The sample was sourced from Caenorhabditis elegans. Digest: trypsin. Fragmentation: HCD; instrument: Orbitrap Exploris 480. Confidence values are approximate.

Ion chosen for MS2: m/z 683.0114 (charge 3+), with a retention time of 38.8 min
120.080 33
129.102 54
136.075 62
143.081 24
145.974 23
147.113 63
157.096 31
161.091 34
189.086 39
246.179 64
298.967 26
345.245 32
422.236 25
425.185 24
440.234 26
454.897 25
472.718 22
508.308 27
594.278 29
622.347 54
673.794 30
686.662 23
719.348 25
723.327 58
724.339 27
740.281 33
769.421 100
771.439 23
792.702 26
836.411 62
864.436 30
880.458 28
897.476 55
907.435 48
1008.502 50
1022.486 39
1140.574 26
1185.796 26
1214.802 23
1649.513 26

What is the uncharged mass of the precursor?
Applying (m/z − 1.00728) × 3 yields 2046.012 Da.

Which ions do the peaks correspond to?
147.113: y1 +K, 246.179: y2 +V, 345.245: y3 +V, 508.308: y4 +Y, 622.347: y5 +N, 769.421: y6 +F, 897.476: y7 +Q, 1140.574: y9 +DQ, 189.086: b2 +ST, 594.278: b5 +NKY, 723.327: b6 +E, 836.411: b7 +L, 907.435: b8 +A, 1022.486: b9 +D, 129.102: y1-H2O, 880.458: y7-NH3, 1008.502: y8-NH3, 864.436: y14-NH3^2, 161.091: a2, 120.080: Imm-F, 136.075: Imm-Y

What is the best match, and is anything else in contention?
1. STNKYELADQQFNYVVK (almost certain, 99%)

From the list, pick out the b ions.
b2, b5, b6, b7, b8 and b9.

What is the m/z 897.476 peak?
The signal at m/z 897.476 is annotated y7: the last 7 residues (QFNYVVK), charge 1+.

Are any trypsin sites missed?
The count is 1, after K4.

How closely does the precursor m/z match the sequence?
Expected m/z 683.0092; deviation +3.2 ppm.